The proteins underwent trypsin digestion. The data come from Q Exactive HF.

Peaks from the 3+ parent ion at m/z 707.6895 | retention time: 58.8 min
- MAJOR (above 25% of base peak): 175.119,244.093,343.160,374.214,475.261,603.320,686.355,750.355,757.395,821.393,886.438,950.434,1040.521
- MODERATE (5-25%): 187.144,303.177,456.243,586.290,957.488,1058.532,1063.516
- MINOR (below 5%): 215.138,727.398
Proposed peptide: VN[Deamidated]QIGTLTETLEAM[Oxidation]QTAQR (prob. 0.75); VNQ[Deamidated]IGTLTETLEAM[Oxidation]QTAQR (prob. 0.25)
The fragments leave the site open.
Precursor neutral mass: 2120.047 Da
Peak identities (first sequence): 175.119 y1+, 303.177 y2+, 374.214 y3+, 475.261 y4+, 603.320 y5+, 750.355 y6+, 821.393 y7+, 950.434 y8+, 1063.516 y9+, 343.160 b3+, 456.243 b4+, 727.398 b7+, 957.488 b9+, 1058.532 b10+, 586.290 y5-NH3+, 686.355 y6-CH4SO+, 757.395 y7-CH4SO+, 886.438 y8-CH4SO+, 1040.521 b10-H2O+, 187.144 internal-TL-CO, 215.138 internal-TL, 244.093 internal-N[Deamidated]Q